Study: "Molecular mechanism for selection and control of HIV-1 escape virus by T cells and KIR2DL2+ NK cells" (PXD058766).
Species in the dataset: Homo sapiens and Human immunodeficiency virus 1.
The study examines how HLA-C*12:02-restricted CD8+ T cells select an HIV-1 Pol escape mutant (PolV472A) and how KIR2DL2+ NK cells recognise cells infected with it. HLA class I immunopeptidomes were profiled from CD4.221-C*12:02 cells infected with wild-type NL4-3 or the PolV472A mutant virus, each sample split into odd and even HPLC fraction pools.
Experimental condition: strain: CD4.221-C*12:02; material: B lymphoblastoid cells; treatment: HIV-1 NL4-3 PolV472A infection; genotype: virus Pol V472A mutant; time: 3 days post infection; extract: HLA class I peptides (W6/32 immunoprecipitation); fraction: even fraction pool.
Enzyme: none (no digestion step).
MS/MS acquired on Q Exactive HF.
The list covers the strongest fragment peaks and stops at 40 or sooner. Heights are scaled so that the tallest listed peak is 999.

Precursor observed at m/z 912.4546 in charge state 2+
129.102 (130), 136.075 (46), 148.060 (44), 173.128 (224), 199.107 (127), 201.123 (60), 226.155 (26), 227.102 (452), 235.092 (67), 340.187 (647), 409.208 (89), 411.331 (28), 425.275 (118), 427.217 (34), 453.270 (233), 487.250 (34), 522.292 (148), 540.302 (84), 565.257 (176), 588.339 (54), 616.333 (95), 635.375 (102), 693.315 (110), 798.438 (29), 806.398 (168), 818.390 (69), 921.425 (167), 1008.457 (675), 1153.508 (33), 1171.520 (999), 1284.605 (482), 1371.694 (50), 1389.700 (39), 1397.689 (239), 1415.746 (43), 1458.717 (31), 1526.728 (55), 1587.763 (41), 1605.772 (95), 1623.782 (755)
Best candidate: SIPELLYSDLQRSSSE
Confidence: 99%
Mods: none
Molecular formula: C78H126N20O30
Bond coverage: 13 of 15
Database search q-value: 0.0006
Organism: Homo sapiens
Precursor neutral mass: 1822.895 Da
Ions assigned: 148.060 y1; 235.092 y2; 565.257 y5; 693.315 y6; 806.398 y7; 921.425 y8; 1008.457 y9; 1171.520 y10; 1284.605 y11; 1397.689 y12; 1526.728 y13; 1623.782 y14; 201.123 b2; 427.217 b4; 540.302 b5; 1415.746 b12; 1153.508 y10-H2O; 1605.772 y14-H2O; 409.208 b4-H2O; 522.292 b5-H2O; 635.375 b6-H2O; 798.438 b7-H2O; 173.128 a2; 199.107 int. PE-CO; 227.102 int. PE; 340.187 int. IPE; 453.270 int. IPEL; 616.333 int. PELLY; 136.075 imm(Y)